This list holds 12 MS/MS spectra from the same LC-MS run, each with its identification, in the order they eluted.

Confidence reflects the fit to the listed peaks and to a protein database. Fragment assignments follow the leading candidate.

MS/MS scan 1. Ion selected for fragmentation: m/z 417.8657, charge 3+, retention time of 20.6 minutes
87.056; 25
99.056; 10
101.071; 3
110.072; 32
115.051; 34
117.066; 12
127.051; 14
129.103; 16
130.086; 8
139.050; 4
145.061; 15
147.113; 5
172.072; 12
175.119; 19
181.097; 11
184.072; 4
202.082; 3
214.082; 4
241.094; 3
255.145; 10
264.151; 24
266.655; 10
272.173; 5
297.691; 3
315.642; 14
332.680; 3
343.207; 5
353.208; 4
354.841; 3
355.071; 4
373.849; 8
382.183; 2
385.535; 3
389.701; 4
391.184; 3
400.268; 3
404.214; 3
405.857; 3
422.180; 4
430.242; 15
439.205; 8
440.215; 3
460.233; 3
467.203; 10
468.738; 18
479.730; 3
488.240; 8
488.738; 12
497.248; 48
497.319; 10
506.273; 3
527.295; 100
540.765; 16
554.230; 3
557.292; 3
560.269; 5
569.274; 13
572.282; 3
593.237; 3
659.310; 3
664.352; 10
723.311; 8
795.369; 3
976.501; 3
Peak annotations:
- 175.119: y1 +R
- 272.173: y2 +P
- 343.207: y3 +A
- 430.242: y4 +S
- 527.295: y5 +P
- 264.151: y5^2
- 664.352: y6 +H
- 332.680: y6^2
- 389.701: y7^2 +N
- 468.738: y9^2 +GT
- 497.248: y10^2 +G
- 540.765: y11^2 +S
- 569.274: y12^2 +G
- 115.051: b2 +GG
- 172.072: b3 +G
- 255.145: y2-NH3
- 488.240: y10-H2O^2
- 488.738: y10-NH3^2
- 560.269: y12-H2O^2
- 241.094: b4-H2O
- 87.056: a2
- 117.066: internal GS-CO
- 127.051: internal GS-H2O
- 145.061: internal GS
- 184.072: internal GGS-H2O
- 202.082: internal GGS
- 110.072: imm H
Match: GGGSGGTNHPSAPR - 0.99

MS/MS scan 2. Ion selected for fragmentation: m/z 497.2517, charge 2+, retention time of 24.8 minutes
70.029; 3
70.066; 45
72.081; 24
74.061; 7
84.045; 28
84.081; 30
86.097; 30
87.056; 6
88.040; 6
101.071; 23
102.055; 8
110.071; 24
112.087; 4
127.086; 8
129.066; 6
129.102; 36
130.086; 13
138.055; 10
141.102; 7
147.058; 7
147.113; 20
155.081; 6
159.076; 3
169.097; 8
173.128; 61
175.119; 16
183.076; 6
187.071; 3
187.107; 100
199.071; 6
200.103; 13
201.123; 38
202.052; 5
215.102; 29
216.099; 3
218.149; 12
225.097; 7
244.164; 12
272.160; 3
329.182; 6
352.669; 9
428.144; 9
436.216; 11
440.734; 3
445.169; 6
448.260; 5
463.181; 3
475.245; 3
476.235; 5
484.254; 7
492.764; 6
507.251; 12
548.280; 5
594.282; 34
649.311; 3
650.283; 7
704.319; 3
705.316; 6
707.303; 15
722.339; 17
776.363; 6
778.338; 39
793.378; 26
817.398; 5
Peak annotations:
- 175.119: y1 +R
- 436.216: y4 +SSS
- 507.251: y5 +A
- 594.282: y6 +S
- 722.339: y7 +Q
- 793.378: y8 +A
- 201.123: b2 +SL
- 272.160: b3 +A
- 705.316: y7-NH3
- 352.669: y7-H2O^2
- 173.128: a2
- 244.164: a3
- 84.045: imm Q-NH3
- 86.097: imm L/I
- 101.071: imm Q
- 112.087: imm R-NH3
Match: SLAQSASSSR - 0.99

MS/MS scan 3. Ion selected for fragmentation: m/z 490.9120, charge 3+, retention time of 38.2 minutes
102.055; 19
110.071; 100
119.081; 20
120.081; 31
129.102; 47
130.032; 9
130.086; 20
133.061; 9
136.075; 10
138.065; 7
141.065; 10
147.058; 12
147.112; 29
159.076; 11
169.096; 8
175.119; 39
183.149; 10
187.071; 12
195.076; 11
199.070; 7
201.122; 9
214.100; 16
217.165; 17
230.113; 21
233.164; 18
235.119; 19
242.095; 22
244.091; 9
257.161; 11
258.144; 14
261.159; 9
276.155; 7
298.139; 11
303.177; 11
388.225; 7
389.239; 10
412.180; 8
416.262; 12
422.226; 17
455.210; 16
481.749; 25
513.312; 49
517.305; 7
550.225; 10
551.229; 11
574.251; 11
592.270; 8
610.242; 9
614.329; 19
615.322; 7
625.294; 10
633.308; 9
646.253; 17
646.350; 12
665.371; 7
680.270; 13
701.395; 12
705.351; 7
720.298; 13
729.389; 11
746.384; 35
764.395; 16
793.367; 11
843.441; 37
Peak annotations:
- 175.119: y1 +R
- 303.177: y2 +Q
- 416.262: y3 +I
- 513.312: y4 +P
- 257.161: y4^2
- 701.395: y6 +ST
- 230.113: b2 +TQ
- 102.055: imm E
Match: TQPAENESTPIQR - 0.90

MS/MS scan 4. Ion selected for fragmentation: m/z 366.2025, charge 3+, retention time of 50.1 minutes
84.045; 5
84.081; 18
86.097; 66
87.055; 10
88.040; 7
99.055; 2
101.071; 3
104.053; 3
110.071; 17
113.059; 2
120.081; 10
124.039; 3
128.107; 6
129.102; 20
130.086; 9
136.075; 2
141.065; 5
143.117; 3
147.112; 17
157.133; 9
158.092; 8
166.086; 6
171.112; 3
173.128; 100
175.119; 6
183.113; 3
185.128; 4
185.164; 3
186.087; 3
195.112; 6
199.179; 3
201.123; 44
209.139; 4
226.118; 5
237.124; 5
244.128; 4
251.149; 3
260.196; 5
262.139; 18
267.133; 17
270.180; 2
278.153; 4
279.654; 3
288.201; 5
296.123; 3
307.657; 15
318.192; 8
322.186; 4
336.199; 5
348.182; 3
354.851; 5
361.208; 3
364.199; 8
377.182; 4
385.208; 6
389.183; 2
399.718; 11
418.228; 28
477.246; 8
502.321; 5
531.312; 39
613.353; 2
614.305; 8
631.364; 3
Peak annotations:
- 147.112: y1 +K
- 278.153: y2 +M
- 477.246: y4 +AQ
- 614.305: y5 +H
- 307.657: y5^2
- 364.199: y6^2 +L
- 399.718: y7^2 +A
- 186.087: b2 +NA
- 129.102: y1-H2O
- 130.086: y1-NH3
- 389.183: y3-NH3
- 87.055: a1
- 158.092: a2
- 322.186: internal ALH
- 84.045: imm Q-NH3
- 84.081: imm K-NH3
- 86.097: imm L/I
- 101.071: imm Q
- 104.053: imm M
- 110.071: imm H
Match: NALALHAQMK - 0.99

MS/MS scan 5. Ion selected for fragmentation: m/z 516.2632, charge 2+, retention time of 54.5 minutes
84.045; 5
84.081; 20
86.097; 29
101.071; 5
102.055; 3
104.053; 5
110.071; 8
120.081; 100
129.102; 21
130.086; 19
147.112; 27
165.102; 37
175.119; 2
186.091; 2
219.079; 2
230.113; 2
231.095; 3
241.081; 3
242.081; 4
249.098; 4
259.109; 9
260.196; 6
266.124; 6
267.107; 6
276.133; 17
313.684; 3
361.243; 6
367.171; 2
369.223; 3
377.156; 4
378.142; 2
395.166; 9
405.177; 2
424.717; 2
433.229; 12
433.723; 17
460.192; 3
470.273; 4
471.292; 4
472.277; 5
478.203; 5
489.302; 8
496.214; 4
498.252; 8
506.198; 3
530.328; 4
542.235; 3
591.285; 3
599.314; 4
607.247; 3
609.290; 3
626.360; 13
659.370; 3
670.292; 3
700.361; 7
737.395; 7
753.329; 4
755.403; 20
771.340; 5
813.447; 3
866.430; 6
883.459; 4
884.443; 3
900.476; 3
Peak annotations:
- 175.119: y1 +R
- 369.223: y3 +PP
- 470.273: y4 +T
- 599.314: y5 +E
- 700.361: y6 +T
- 813.447: y7 +L
- 900.476: y8 +S
- 219.079: b2 +MS
- 84.045: imm E-H2O
- 86.097: imm L/I
- 102.055: imm E
- 104.053: imm M
Match: MSLTETPPR - 0.90

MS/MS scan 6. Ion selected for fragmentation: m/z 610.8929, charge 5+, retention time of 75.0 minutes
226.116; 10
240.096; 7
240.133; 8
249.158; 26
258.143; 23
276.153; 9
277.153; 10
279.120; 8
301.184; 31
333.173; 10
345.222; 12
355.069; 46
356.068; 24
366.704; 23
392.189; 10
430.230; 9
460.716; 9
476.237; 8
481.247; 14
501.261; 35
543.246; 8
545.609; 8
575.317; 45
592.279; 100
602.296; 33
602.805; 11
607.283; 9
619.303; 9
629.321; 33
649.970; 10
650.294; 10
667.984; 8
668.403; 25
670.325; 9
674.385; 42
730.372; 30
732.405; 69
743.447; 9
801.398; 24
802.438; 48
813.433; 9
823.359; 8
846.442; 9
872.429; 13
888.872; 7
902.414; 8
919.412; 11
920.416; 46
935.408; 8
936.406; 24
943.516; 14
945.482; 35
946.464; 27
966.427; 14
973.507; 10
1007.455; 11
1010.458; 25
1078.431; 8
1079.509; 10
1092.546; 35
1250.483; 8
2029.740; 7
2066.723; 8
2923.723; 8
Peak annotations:
- 301.184: y3 +GPK
- 430.230: y4 +E
- 501.261: y5 +A
- 629.321: y6 +Q
- 730.372: y7 +T
- 801.398: y8 +A
- 872.429: y9 +A
- 1007.455: b9
- 607.283: b16^3
- 650.294: b17^3 +E
- 966.427: b17-NH3^2
Match: TADSDRDVFNEKPSKEEVMAATQAEGPK - 0.90

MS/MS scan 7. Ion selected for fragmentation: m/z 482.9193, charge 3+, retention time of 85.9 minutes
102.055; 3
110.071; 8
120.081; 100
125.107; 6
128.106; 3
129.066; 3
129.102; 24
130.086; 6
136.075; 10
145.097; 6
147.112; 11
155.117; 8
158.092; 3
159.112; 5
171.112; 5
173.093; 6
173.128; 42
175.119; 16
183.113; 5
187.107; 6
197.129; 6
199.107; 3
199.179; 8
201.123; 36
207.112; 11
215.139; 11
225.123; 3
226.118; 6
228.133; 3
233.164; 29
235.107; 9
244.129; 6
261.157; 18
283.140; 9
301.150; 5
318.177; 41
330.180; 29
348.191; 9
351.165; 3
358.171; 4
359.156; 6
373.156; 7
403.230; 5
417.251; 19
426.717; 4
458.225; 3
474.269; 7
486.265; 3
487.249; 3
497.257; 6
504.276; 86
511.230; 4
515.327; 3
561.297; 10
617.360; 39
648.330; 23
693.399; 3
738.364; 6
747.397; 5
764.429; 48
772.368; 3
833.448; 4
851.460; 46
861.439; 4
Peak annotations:
- 175.119: y1 +R
- 403.230: y3 +LD
- 474.269: y4 +A
- 561.297: y5 +S
- 648.330: y6 +S
- 747.397: y7 +V
- 158.092: y1-NH3
- 225.123: b2-H2O
- 102.055: a1
- 215.139: a2
Match: ELPTSTAVSSALDR - 0.90

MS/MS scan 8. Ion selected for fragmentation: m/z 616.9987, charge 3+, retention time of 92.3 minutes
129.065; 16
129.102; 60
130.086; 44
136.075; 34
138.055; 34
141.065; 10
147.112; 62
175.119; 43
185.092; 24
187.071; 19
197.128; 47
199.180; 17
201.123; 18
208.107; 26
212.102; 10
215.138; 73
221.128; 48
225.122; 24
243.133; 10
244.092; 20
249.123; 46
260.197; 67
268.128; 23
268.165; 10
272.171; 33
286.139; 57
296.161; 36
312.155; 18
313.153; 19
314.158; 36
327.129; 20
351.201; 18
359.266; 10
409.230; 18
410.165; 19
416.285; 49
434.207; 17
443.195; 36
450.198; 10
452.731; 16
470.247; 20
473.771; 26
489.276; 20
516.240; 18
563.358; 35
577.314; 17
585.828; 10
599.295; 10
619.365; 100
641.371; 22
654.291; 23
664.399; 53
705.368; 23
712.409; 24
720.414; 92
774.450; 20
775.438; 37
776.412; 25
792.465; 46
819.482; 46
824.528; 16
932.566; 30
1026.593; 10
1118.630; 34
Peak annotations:
- 175.119: y1 +R
- 272.171: y2 +P
- 409.230: y3 +H
- 619.365: y5 +PL
- 720.414: y6 +T
- 819.482: y7 +V
- 932.566: y8 +L
- 1118.630: y10 +GE
- 243.133: b2 +EL
- 225.122: b2-H2O
- 312.155: b3-H2O
- 215.138: a2
Match: ELSSSVQGELVTPLHPR - 0.99

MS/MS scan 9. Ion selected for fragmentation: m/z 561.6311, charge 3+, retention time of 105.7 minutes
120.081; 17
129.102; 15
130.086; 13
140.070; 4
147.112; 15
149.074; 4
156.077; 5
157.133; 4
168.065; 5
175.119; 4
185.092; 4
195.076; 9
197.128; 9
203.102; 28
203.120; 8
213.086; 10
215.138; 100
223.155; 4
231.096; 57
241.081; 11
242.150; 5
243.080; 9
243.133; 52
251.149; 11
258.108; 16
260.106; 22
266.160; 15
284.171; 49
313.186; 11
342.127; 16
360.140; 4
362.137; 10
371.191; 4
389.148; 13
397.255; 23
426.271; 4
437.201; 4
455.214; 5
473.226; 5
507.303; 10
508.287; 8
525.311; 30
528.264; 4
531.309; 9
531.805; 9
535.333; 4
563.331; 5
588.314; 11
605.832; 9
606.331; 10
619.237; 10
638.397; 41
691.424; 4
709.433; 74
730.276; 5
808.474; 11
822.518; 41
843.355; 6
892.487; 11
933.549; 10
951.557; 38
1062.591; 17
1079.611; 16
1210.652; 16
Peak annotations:
- 147.112: y1 +K
- 284.171: y2 +H
- 397.255: y3 +L
- 525.311: y4 +Q
- 638.397: y5 +I
- 709.433: y6 +A
- 822.518: y7 +L
- 951.557: y8 +E
- 1079.611: y9 +Q
- 1210.652: y10 +M
- 605.832: y10^2
- 243.133: b2 +LE
- 473.226: b4 +TE
- 129.102: y1-H2O
- 130.086: y1-NH3
- 266.160: y2-H2O
- 507.303: y4-H2O
- 508.287: y4-NH3
- 933.549: y8-H2O
- 1062.591: y9-NH3
- 531.309: y9-H2O^2
- 531.805: y9-NH3^2
- 455.214: b4-H2O
- 843.355: b7-H2O
- 215.138: a2
- 203.102: internal ET-CO
- 213.086: internal ET-H2O
- 223.155: internal LH-CO
- 231.096: internal ET
- 242.150: internal IQ
- 251.149: internal LH
- 258.108: internal QE
- 260.106: internal MQ
- 313.186: internal AIQ
- 342.127: internal ETE-H2O
- 360.140: internal ETE
- 362.137: internal TEM
- 371.191: internal QEL
- 389.148: internal EMQ
- 426.271: internal LAIQ
- 606.331: y10^2 M+1
Match: LETEMQELAIQLHK - 0.99

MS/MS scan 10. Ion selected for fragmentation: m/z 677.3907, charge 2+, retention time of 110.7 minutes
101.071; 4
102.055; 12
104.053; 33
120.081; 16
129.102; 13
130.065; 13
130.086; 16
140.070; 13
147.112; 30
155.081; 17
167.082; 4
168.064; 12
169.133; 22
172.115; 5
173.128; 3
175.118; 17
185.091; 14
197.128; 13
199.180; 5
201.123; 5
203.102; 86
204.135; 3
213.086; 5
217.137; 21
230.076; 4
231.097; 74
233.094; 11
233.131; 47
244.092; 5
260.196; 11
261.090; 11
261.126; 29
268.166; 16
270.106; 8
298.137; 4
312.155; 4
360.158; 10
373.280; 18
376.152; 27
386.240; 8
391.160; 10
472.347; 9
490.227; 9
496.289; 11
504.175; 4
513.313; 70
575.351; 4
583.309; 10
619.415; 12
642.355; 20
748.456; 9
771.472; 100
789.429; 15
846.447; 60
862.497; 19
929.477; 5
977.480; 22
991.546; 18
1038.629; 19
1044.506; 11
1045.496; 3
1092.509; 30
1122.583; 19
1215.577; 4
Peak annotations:
- 175.118: y1 +R
- 575.351: y5
- 771.472: y7 +PV
- 386.240: y7^2
- 1038.629: y10 +PGI
- 201.123: b2 +LS
- 583.309: b6
- 298.137: b3-H2O
- 173.128: a2
Match: LSDPGIPVSVLTR - 0.90

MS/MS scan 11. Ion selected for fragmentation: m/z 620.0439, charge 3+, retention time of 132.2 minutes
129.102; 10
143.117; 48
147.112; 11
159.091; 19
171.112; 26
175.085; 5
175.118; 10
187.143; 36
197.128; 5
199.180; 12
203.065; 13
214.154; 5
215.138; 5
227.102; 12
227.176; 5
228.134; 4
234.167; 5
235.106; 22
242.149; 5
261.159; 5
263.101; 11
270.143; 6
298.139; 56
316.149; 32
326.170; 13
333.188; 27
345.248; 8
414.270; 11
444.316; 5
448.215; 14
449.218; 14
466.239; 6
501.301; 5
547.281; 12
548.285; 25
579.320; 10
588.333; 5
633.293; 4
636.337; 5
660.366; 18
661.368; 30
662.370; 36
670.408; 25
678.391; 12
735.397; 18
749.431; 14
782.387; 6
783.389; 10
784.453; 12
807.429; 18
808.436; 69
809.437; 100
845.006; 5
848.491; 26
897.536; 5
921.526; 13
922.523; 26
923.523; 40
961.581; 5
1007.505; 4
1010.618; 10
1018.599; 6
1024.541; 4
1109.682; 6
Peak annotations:
- 147.112: y1 +K
- 345.248: y3 +VV
- 444.316: y4 +V
- 670.408: y6 +PE
- 784.453: y7 +N
- 897.536: y8 +L
- 1010.618: y9 +I
- 1109.682: y10 +V
- 171.112: b2 +AV
- 242.149: b3 +A
- 636.337: b7
- 749.431: b8 +L
- 848.491: b9 +V
- 961.581: b10 +I
- 129.102: y1-H2O
- 143.117: a2
- 214.154: a3
- 326.170: internal PEV
Match: AVASVAHLVILNPEVVVK - 0.99

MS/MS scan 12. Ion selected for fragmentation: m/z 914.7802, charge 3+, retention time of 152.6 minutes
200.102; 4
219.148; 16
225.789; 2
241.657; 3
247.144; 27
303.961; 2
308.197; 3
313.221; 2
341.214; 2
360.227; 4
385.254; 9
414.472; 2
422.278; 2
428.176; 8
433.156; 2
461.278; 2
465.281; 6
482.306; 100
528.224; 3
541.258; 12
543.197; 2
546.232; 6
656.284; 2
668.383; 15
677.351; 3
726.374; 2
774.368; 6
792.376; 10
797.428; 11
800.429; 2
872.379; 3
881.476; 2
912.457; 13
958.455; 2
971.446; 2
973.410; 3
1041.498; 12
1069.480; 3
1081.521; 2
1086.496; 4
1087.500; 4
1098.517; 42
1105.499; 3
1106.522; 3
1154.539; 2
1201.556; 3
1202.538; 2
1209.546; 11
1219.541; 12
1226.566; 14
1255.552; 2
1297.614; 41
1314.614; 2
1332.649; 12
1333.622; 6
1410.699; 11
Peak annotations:
- 385.254: y3 +PLR
- 482.306: y4 +P
- 241.657: y4^2
- 668.383: y5 +W
- 797.428: y6 +E
- 912.457: y7 +D
- 1041.498: y8 +E
- 1098.517: y9 +G
- 1226.566: y10 +Q
- 1297.614: y11 +A
- 1410.699: y12 +I
- 247.144: b2 +VF
- 360.227: b3 +L
- 461.278: b4 +T
- 677.351: b6 +DT
- 792.376: b7 +D
- 1105.499: b10 +PSE
- 1219.541: b11 +N
- 465.281: y4-NH3
- 541.258: y9-NH3^2
- 1209.546: y10-NH3
- 774.368: b7-H2O
- 958.455: b9-H2O
- 1087.500: b10-H2O
- 1314.614: b12-H2O
- 219.148: a2
- 200.102: internal AQ
- 308.197: internal PPL
- 428.176: internal PSEN
- 433.156: internal TDTD
Match: VFLTDTDPSENLIAQGEDEWPPLR - 0.99

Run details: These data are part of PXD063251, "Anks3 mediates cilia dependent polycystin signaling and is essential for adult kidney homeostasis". Material from Mus musculus was analysed. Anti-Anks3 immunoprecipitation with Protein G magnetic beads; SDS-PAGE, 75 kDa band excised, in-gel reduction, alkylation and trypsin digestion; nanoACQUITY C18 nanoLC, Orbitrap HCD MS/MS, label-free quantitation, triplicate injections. Conditions of this sample: strain: Pkd1 flox/flox; Pax8rtTA; TetOCre; material: primary kidney cell culture; extract: anti-Anks3 immunoprecipitate, 75 kDa gel band. Cleaved with trypsin. Analysis was carried out on Q Exactive Plus.